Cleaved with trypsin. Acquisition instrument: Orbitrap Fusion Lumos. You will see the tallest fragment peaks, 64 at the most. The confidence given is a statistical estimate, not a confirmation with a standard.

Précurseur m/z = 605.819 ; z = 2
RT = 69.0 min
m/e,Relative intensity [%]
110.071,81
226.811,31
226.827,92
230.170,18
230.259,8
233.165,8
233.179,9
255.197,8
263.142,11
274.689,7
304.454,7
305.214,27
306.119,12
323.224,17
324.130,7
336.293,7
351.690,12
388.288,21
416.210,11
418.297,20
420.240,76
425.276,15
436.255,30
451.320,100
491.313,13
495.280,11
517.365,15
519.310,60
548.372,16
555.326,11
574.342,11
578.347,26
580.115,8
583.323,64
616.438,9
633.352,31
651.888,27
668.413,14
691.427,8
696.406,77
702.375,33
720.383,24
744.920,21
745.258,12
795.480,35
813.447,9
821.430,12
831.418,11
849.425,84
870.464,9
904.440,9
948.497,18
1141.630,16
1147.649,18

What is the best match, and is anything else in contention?
[TMTpro]-DVNSEVML
Assignment confidence: high, 99%

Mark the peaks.
263.142,y2
305.214,whole tag
420.240,b1
491.313,a2
519.310,b2
633.352,b3
702.375,b4-18
720.383,b4
821.430,a5
831.418,b5-18
849.425,b5
948.497,b6

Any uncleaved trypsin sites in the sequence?
No missed sites.

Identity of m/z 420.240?
m/z 420.240: b1, the first residue (D), charge 1+.